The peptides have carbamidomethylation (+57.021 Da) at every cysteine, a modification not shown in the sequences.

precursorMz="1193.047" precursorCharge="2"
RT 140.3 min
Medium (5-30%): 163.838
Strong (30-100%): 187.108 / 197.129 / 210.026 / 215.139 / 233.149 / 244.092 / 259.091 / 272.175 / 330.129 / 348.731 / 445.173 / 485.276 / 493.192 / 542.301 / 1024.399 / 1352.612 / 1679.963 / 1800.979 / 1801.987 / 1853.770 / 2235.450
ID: DVDYCELEKTVNEEEWLTL, 90%
Calculated mass: 2384.0730 Da; Matched intensity: 59%; Bond coverage: 6 of 18; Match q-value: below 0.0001; Protein: Uncharacterized protein (LtaPh_3032500, A0A640KPI4); Position in protein: 515-533; Species: Leishmania tarentolae
Marked peaks: 233.149 y2, 330.129 b3, 493.192 b4, 1024.399 b8, 1352.612 b11, 1853.770 b15, 215.139 y2-H2O, 187.108 a2, 244.092 NE internal, 259.091 EE internal, 445.173 EEW internal

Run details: The study's record names Leishmania tarentolae and Trypanosoma cruzi cruzi. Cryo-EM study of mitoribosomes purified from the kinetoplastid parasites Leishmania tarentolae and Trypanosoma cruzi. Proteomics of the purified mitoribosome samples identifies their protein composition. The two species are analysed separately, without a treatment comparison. The protease used was trypsin. Which instrument and fragmentation? Q Exactive and HCD.